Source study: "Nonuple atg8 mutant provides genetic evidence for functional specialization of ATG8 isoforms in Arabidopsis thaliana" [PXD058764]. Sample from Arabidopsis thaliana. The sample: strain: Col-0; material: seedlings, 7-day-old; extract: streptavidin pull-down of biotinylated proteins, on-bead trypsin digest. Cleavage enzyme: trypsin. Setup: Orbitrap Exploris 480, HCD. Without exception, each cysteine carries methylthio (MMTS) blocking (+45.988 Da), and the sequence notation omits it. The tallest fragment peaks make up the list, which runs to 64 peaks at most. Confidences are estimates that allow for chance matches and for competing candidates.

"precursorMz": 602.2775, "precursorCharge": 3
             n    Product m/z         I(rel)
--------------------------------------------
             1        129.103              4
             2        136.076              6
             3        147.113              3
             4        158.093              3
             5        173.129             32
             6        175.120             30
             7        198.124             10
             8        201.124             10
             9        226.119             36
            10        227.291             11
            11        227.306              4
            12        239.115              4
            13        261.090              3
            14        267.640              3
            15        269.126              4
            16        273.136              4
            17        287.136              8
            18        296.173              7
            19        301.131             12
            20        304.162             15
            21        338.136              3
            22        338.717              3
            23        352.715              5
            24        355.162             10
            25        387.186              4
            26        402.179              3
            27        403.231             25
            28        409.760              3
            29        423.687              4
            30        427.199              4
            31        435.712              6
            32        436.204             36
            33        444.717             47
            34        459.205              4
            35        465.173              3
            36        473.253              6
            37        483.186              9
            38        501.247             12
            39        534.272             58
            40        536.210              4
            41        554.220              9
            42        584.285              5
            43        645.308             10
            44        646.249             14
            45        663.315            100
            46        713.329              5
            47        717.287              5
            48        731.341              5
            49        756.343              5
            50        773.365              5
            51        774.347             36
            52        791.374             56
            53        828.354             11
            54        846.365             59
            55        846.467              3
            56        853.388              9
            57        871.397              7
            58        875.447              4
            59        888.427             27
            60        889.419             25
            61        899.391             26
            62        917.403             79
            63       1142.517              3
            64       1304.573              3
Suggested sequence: SLYHTEDAPQEMVER (prob. 99%)
Modified residues: none
Chemical formula: C76H117N21O28S
Theoretical neutral mass: 1803.8098 Da
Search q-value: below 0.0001
Protein match: Eukaryotic translation initiation factor 3 subunit E (TIF3E1, Q9C5Z3)
Position in protein: 64-78
Precursor neutral mass: 1803.811 Da
Order not fixed by the main ion series: S1-L2, Y3-H4, T5-E6
Fragment annotation: 175.120 y1 +R, 304.162 y2 +E, 403.231 y3 +V, 534.272 y4 +M, 267.640 y4++, 663.315 y5 +E, 791.374 y6 +Q, 888.427 y7 +P, 444.717 y7++, 1304.573 y11, 201.124 b2 +SL, 501.247 b4 +YH, 731.341 b6 +TE, 846.365 b7 +D, 423.687 b7++, 917.403 b8 +A, 459.205 b8++, 1142.517 b10 +PQ, 158.093 y1-NH3, 287.136 y2-NH3, 645.308 y5-H2O, 773.365 y6-H2O, 774.347 y6-NH3, 387.186 y6-H2O++, 871.397 y7-NH3, 435.712 y7-H2O++, 436.204 y7-NH3++, 584.285 b5-H2O, 713.329 b6-H2O, 828.354 b7-H2O, 899.391 b8-H2O, 173.129 a2, 473.253 a4, 198.124 PQ-CO internal, 226.119 PQ internal, 239.115 HT internal, 261.090 EM internal, 273.136 YH-CO internal, 301.131 YH internal, 355.162 PQE internal, 402.179 YHT internal, 483.186 HTED internal, 136.076 immonium Y